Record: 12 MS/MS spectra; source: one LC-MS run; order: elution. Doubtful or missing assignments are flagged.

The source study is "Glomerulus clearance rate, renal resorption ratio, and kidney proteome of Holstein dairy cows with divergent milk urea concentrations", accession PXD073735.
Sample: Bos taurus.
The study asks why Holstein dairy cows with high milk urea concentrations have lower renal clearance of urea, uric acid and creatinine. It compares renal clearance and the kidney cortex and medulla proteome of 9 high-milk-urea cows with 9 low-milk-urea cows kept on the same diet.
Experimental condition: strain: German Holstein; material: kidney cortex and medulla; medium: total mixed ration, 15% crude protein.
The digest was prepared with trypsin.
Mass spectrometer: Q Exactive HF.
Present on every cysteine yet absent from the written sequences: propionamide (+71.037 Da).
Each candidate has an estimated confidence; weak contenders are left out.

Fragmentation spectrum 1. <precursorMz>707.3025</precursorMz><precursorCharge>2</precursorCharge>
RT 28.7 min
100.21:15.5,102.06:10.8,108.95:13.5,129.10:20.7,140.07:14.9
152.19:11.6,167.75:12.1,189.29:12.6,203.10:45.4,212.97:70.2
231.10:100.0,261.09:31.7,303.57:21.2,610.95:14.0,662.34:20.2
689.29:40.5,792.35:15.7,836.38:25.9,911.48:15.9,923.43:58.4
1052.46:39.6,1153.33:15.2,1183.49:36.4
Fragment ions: Imm-E at 102.06, a2 at 203.10, b2 at 231.10, int(EM) at 261.09, y6 at 662.34, y7 at 836.38, y8 at 923.43, y9 at 1052.46, y10 at 1183.49
Plausible peptides:
- TEMESCSSALER [90%]
Modifications: only the fixed ones; Chemical formula: C54H92N16O24S2; Mass error: -0.5 ppm; Intensity explained: 56%

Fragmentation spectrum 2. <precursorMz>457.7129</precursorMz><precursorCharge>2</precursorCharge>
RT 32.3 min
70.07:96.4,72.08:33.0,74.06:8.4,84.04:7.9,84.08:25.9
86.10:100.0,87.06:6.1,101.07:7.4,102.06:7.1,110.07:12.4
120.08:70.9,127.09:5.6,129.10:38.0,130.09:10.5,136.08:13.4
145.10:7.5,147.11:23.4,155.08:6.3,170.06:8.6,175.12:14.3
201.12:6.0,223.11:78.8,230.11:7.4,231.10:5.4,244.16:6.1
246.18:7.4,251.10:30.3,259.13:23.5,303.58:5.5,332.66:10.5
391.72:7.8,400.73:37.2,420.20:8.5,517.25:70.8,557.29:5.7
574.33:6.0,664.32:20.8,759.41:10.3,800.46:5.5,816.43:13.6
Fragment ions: Imm-P at 70.07, Imm-F at 120.08, Imm-Y at 136.08, y1 at 175.12, a2 at 223.11, b2 at 251.10, y4 2+ at 259.13, y5 2+ at 332.66, y3 at 420.20, y4 at 517.25, y5 at 664.32
Plausible peptides:
- SYFPACR [85%]
- other [15%]
Modifications: only the fixed ones; Chemical formula: C41H59N11O11S; Mass error: -0.4 ppm; Intensity explained: 50%

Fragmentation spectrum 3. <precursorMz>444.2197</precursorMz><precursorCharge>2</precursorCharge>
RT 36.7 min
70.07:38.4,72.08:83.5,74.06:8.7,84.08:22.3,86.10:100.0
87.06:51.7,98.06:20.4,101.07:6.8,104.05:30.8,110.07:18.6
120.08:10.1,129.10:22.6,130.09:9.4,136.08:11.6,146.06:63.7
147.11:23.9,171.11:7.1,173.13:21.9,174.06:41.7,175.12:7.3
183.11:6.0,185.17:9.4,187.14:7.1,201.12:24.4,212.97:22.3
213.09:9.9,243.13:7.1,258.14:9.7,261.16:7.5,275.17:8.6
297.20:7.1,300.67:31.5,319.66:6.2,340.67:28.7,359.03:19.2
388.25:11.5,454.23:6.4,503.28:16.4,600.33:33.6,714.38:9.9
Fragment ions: Imm-P at 70.07, Imm-K-NH3 at 84.08, Imm-L/I at 86.10, Imm-N at 87.06, Imm-Q at 101.07, Imm-M at 104.05, y1-H2O at 129.10, y1-NH3 at 130.09, a1 at 146.06, y1 at 147.11, b1 at 174.06, int(PD) at 213.09, y2-NH3 at 258.14, y2 at 275.17, y5 2+ at 300.67, y3 at 388.25, int(PDLQ) at 454.23, y4 at 503.28, y5 at 600.33, y6 at 714.38
Plausible peptides:
- [+42.0106]-MNPDLQK [99%]
Modifications: acetylation on the N-terminus; Chemical formula: C37H62N10O13S; Mass error: +3.4 ppm; Intensity explained: 62%

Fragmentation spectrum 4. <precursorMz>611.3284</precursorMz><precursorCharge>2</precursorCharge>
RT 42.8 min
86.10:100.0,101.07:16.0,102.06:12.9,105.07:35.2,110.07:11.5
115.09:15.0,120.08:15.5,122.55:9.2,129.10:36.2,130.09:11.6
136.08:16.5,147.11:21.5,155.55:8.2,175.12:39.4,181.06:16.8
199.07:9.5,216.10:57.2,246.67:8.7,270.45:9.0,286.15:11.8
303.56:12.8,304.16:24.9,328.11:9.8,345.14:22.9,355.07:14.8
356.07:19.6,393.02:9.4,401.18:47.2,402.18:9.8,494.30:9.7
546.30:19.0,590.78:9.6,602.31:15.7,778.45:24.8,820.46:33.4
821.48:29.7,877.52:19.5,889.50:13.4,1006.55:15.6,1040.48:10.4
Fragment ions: Imm-Q at 101.07, Imm-E at 102.06, Imm-F at 120.08, y1-H2O at 129.10, y1-NH3 at 130.09, y1 at 147.11, b2-NH3 at 199.07, b2 at 216.10, b3-NH3 at 328.11, b3 at 345.14, y4 at 494.30, p-H2O 2+ at 602.31, y7 at 778.45, y8 at 877.52, y9 at 1006.55
Plausible peptides:
- SQEVGVQVFTK [99%]
Modifications: none; Chemical formula: C54H88N14O18; Mass error: +1.8 ppm; Intensity explained: 36%

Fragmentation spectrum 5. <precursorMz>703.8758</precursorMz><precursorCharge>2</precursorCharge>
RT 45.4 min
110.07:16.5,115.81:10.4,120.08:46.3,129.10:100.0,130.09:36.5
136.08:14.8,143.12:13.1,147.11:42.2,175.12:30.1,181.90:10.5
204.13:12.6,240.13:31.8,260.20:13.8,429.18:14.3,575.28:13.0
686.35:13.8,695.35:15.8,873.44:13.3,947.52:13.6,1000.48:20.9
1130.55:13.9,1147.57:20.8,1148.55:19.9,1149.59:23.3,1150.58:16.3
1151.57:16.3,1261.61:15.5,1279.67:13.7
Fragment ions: Imm-F at 120.08, y1-H2O at 129.10, y1-NH3 at 130.09, y1 at 147.11, b2-H2O at 240.13, y2 at 260.20, p-NH3 2+ at 695.35, y8 at 947.52, b9 at 1000.48, b10-NH3 at 1130.55, b10 at 1147.57, y10 at 1149.59, y11-NH3 at 1261.61
Plausible peptides:
- KEAMNQALNFIK [90%]
Modifications: none; Chemical formula: C62H103N17O18S; Mass error: -1.2 ppm; Intensity explained: 63%

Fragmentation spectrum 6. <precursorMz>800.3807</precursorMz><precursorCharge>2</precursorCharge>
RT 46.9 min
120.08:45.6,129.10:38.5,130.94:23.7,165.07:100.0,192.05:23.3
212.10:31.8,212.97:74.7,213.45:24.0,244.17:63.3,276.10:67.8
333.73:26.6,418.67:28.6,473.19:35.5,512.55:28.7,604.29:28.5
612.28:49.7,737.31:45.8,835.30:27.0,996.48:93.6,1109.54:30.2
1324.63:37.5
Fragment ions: Imm-F at 120.08, y1-H2O at 129.10, b2-CH4SO at 212.10, y2 at 244.17, b2 at 276.10, b4-H2O at 473.19, y9 at 996.48
Plausible peptides:
- M[+15.9949]QSQIGGEFQSFPK [60%]
- other [40%]

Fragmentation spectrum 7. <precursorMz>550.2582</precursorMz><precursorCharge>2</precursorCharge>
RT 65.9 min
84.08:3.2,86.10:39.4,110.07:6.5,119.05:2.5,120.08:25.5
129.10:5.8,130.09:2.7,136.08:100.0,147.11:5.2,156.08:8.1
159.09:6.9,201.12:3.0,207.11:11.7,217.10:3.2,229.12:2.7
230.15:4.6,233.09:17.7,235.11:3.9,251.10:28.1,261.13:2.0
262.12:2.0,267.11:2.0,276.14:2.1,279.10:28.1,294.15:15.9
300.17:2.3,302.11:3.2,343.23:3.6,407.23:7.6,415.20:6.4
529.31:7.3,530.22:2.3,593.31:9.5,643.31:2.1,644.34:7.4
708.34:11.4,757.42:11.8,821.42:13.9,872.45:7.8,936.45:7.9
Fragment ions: Imm-K-NH3 at 84.08, Imm-L/I at 86.10, y1-H2O at 129.10, y1-NH3 at 130.09, Imm-Y at 136.08, y1 at 147.11, Imm-W at 159.09, int(DL-CO) at 201.12, int(DL) at 229.12, y2-CH4SO at 230.15, a2 at 251.10, int(LM[+15.9949]) at 261.13, y2-H2O at 276.14, b2 at 279.10, y2 at 294.15, int(WL) at 300.17, int(DW) at 302.11, y3-CH4SO at 343.23, y3 at 407.23, int(LDW) at 415.20, y4-CH4SO at 529.31, int(DLDW) at 530.22, y4 at 593.31, y5-CH4SO at 644.34, y5 at 708.34, y6-CH4SO at 757.42, y6 at 821.42, y7-CH4SO at 872.45, y7 at 936.45
Plausible peptides:
- YDLDWLM[+15.9949]K [99%]
Modifications: oxidation on M7; Chemical formula: C51H74N10O15S; Mass error: -3.4 ppm; Intensity explained: 81%

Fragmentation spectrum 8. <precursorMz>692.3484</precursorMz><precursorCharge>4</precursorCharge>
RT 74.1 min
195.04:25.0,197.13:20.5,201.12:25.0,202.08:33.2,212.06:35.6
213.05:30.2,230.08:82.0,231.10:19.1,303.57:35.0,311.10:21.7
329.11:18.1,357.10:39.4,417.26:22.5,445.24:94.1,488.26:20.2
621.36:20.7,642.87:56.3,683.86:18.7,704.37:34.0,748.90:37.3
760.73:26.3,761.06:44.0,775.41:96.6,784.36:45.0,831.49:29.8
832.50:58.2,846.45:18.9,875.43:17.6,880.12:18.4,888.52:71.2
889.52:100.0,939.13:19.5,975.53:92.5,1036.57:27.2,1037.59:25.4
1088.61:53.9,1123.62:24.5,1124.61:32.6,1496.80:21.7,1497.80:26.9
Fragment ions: int(VP) at 197.13, int(LS) at 201.12, a2 at 202.08, b2-H2O at 212.06, b2-NH3 at 213.05, b2 at 230.08, b4-NH3 at 357.10, y4 at 445.24, y9 2+ at 488.26, y12 2+ at 642.87, y6 at 704.37, y14 2+ at 748.90, y21 3+ at 760.73, y7 at 775.41, y24 3+ at 846.45, y9 at 975.53, y10 at 1088.61, y14 at 1496.80, y14 M+1 at 1497.80
Plausible peptides:
- DNSGLSMESIHVPDPVISIAMKPSNK [90%]
Modifications: none; Chemical formula: C118H196N32O40S2; Mass error: -3.0 ppm; Intensity explained: 55%

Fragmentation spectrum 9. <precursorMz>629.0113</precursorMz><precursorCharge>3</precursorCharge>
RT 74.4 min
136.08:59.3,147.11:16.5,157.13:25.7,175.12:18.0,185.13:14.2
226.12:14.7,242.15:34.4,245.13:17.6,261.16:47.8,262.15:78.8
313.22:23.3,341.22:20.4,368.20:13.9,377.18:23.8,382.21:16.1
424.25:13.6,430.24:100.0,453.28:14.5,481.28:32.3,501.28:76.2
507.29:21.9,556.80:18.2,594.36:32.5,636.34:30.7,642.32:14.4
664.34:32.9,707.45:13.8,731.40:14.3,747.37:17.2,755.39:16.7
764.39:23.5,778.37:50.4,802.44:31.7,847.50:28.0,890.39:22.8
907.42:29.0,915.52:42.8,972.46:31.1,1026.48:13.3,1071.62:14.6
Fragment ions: Imm-Y at 136.08, int(IA-CO) at 157.13, y1 at 175.12, int(IA) at 185.13, y2-NH3 at 245.13, y2 at 262.15, b4 at 382.21, y4 at 430.24, int(PNGLV) at 481.28, y5 at 501.28, b6 at 594.36, y6 at 664.34, b7 at 707.45, b9-H2O at 847.50, y8-NH3 at 890.39, y8 at 907.42
Plausible peptides:
- LPNGLVIASLENYAPASR [99%]
Modifications: none; Chemical formula: C84H137N23O26; Mass error: +0.8 ppm; Intensity explained: 51%

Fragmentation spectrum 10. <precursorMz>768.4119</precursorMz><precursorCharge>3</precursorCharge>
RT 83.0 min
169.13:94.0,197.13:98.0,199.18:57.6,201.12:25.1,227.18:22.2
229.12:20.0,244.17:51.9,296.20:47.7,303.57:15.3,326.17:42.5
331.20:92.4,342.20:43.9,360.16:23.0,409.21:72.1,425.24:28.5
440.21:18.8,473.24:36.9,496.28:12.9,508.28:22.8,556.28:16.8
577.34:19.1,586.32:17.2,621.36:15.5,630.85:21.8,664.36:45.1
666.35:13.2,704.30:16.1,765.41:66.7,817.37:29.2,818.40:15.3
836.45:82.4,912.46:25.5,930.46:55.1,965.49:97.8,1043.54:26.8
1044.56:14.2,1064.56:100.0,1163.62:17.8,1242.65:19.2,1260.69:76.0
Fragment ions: int(PV-CO) at 169.13, int(PV) at 197.13, a2 at 199.18, int(LS) at 201.12, b2 at 227.18, int(ID) at 229.12, y2 at 244.17, int(PVV) at 296.20, y3 at 331.20, b3 at 342.20, int(IDM) at 360.16, int(PVVE) at 425.24, b4 at 473.24, int(PVVEA) at 496.28, y5 at 577.34, b5 at 586.32, y12 2+ at 630.85, y6 at 664.36, y7 at 765.41, y8 at 836.45, b9-H2O at 912.46, b9 at 930.46, y9 at 965.49, b10 at 1043.54, y10 at 1064.56, y11 at 1163.62, y12 at 1260.69
Plausible peptides:
- LIDMLSEAGLPVVEATSFVSPK [99%]
Modifications: none; Chemical formula: C104H171N23O33S; Mass error: +0.4 ppm; Intensity explained: 81%

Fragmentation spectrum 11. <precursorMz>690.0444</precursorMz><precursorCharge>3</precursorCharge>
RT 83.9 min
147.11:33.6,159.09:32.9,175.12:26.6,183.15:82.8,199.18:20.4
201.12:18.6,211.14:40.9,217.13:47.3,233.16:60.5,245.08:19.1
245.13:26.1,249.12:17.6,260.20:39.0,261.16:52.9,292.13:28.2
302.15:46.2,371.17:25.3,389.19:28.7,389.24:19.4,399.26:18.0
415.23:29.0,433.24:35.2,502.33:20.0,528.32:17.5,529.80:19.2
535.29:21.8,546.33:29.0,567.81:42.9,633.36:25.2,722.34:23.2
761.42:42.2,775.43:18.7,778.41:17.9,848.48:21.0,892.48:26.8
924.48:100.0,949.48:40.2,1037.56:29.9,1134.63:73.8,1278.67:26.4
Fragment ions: y1 at 147.11, int(LP-CO) at 183.15, int(LP) at 211.14, int(PF-CO) at 217.13, a2 at 233.16, int(PF) at 245.13, int(FT) at 249.12, y2 at 260.20, b2 at 261.16, int(YQ) at 292.13, int(PFG) at 302.15, y3 at 389.24, b4-H2O at 415.23, b4 at 433.24, y4 at 502.33, b5-H2O at 528.32, b5 at 546.33, y9 2+ at 567.81, y5 at 633.36, y6 at 761.42, y7 at 924.48, y8 at 1037.56, y9 at 1134.63, y11 at 1278.67
Plausible peptides:
- IFTALPFGSPIYQMLELK [99%]
Modifications: none; Chemical formula: C100H154N20O25S; Mass error: -0.0 ppm; Intensity explained: 72%

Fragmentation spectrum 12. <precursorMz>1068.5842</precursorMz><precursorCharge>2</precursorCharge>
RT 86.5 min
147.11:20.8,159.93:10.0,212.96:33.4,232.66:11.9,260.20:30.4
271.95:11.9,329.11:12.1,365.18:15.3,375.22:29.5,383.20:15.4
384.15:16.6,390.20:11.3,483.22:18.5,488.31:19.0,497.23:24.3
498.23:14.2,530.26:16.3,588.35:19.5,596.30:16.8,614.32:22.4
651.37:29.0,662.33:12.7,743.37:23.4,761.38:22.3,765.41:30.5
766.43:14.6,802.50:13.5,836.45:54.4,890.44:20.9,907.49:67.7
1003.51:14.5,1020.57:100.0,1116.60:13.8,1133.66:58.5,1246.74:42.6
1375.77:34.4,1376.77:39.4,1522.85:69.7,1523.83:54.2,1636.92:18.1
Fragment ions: y1 at 147.11, y2 at 260.20, y3 at 375.22, int(LFE) at 390.20, b5-H2O at 483.22, y4 at 488.31, b6-H2O at 596.30, b6 at 614.32, y5 at 651.37, b7-H2O at 743.37, b7 at 761.38, y6 at 765.41, y7 at 836.45, b8 at 890.44, y8 at 907.49, b9 at 1003.51, y9 at 1020.57, b10 at 1116.60, y10 at 1133.66, y11 at 1246.74, y12 at 1375.77, y12 M+1 at 1376.77, y13 at 1522.85
Plausible peptides:
- VDQGTLFELILAANYLDIK [99%]
Modifications: none; Chemical formula: C99H158N22O30; Mass error: +1.1 ppm; Intensity explained: 72%